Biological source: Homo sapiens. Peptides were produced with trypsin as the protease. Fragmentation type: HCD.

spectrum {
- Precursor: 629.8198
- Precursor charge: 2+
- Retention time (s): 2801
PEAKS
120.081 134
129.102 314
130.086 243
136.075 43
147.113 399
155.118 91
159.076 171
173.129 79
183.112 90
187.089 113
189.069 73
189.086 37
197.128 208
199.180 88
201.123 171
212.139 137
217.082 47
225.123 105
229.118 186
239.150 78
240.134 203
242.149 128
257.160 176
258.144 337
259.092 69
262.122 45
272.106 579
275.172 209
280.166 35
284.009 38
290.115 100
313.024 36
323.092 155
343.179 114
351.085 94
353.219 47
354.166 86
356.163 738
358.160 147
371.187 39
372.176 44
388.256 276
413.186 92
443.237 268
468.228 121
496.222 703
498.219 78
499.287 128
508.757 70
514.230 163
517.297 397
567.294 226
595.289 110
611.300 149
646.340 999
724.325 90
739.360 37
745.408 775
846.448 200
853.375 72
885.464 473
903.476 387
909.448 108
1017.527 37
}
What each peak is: {"y1 +K": 147.113, "y2 +Q": 275.172, "y3 +L": 388.256, "y4 +E": 517.297, "y5 +E": 646.340, "y6 +V": 745.408, "y7 +T": 846.448, "y8 +G": 903.476, "b2 +(pyro)-QL": 225.123, "b3 +M": 356.163, "b4 +G": 413.186, "b5 +T": 514.230, "y1-H2O": 129.102, "y1-NH3": 130.086, "y2-H2O": 257.160, "y2-NH3": 258.144, "y4-H2O": 499.287, "y8-H2O": 885.464, "y8-H2O++": 443.237, "y9-H2O++": 508.757, "b5-H2O": 496.222, "b6-H2O": 595.289, "b7-H2O": 724.325, "b8-H2O": 853.375, "a2": 197.128, "internal GT": 159.076, "internal TV-CO": 173.129, "internal TV-H2O": 183.112, "internal MG": 189.069, "internal TV": 201.123, "internal VE": 229.118, "internal LQ": 242.149, "internal EE": 259.092, "internal MGT-H2O": 272.106, "internal MGT": 290.115, "internal EEL-H2O": 354.166, "internal VEE": 358.160, "internal EEL": 372.176}
Hits:
- (pyro)-QLMGTVEELQK, near certain, 99%
Mods: cyclisation to pyroglutamate on the N-terminus
Monoisotopic mass: 1257.6275 Da
Cleavages seen: 9 of 10
Protein match: A-kinase anchor protein 9 (AKAP9, Q99996)
Taxon: Homo sapiens
Order taken from the database: Q1-L2